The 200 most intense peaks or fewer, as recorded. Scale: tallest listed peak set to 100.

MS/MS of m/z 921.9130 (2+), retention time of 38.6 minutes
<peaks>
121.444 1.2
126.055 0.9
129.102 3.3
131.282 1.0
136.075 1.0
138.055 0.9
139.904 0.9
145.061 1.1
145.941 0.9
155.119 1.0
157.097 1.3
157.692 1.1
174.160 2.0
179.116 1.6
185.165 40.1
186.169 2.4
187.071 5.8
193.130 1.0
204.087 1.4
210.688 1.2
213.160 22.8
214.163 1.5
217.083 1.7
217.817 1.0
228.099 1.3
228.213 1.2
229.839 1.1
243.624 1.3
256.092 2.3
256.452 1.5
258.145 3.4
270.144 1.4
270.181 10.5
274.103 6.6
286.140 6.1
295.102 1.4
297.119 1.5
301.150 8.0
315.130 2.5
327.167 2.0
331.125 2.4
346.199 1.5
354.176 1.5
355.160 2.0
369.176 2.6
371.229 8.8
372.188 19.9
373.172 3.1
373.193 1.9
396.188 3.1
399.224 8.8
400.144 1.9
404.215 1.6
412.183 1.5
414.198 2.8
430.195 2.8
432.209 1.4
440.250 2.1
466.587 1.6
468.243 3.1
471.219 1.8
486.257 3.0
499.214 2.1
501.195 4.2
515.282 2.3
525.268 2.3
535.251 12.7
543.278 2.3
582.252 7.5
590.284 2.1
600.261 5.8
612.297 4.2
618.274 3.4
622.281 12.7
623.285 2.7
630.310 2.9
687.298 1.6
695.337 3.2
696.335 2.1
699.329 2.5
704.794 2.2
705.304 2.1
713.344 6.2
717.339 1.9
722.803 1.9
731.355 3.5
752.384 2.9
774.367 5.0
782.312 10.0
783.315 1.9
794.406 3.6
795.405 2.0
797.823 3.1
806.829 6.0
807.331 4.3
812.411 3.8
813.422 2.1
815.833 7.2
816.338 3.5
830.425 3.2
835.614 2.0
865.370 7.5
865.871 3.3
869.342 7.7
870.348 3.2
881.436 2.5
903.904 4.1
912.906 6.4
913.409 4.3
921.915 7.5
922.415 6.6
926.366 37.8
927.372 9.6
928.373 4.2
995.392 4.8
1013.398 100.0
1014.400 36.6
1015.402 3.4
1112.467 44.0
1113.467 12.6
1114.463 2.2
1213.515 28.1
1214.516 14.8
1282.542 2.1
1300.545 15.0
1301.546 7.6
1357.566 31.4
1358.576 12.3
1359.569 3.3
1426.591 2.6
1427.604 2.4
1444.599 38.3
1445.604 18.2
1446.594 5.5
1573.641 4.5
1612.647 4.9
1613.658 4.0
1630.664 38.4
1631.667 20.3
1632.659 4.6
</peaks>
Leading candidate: IVGESGSTVSGSC[Carbamidomethyl]SYAN[Ammonia-loss]GK [75%]
Measured neutral mass: 1841.811 Da
Fragment assignments:
ion	m/z
y1-H2O	129.102
Y immonium	136.075
internal SG	145.061
internal VG	157.097
a2	185.165
a2 isotope	186.169
internal GE	187.071
b2	213.160
b2 isotope	214.163
internal ES	217.083
internal GES-H2O	256.092
b3	270.181
internal GES	274.103
internal VGE	286.140
y3	301.150
internal GESG	331.125
y4-H2O	354.176
y4-NH3	355.160
a4	371.229
y4	372.188
internal VGES	373.172
y4 isotope	373.193
b4	399.224
b5-H2O	468.243
b5	486.257
a6	515.282
b6-H2O	525.268
y5	535.251
b6	543.278
b7-H2O	612.297
y6	622.281
y6 isotope	623.285
b7	630.310
b8-H2O	713.344
y15++	722.803
b8	731.355
y7	782.312
y7 isotope	783.315
y17-H2O++	806.829
y17-H2O++ isotope	807.331
b9-H2O	812.411
b9-H2O isotope	813.422
y17++	815.833
y17++ isotope	816.338
b9	830.425
y18++	865.370
y18++ isotope	865.871
y8	869.342
y8 isotope	870.348
precursor-H2O++	912.906
precursor-H2O++ isotope	913.409
precursor++	921.915
precursor++ isotope	922.415
y9	926.366
y9 isotope	927.372
y9 2nd isotope	928.373
y10-H2O	995.392
y10	1013.398
y10 isotope	1014.400
y10 2nd isotope	1015.402
y11	1112.467
y11 isotope	1113.467
y11 2nd isotope	1114.463
y12	1213.515
y12 isotope	1214.516
y13-H2O	1282.542
y13	1300.545
y13 isotope	1301.546
y14	1357.566
y14 isotope	1358.576
y14 2nd isotope	1359.569
y15-H2O	1426.591
y15-H2O isotope	1427.604
y15	1444.599
y15 isotope	1445.604
y16	1573.641
y17-H2O	1612.647
y17-H2O isotope	1613.658
y17	1630.664
y17 isotope	1631.667
y17 2nd isotope	1632.659

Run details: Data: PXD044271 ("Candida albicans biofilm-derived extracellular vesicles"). The biological source of the sample is Candida albicans. Proteomic identification of proteins carried by extracellular vesicles isolated from 48-h biofilms of Candida albicans, used to study the vesicles' roles in caspofungin tolerance, biofilm detachment and proteolytic activity. The deposited run covers vesicles from strain SC5314. Sample details: strain: SC5314; material: biofilm-derived extracellular vesicles; medium: RPMI 1640 with HEPES; time: 48 h biofilm growth. The proteins underwent trypsin digestion. Data acquired on Q Exactive HF.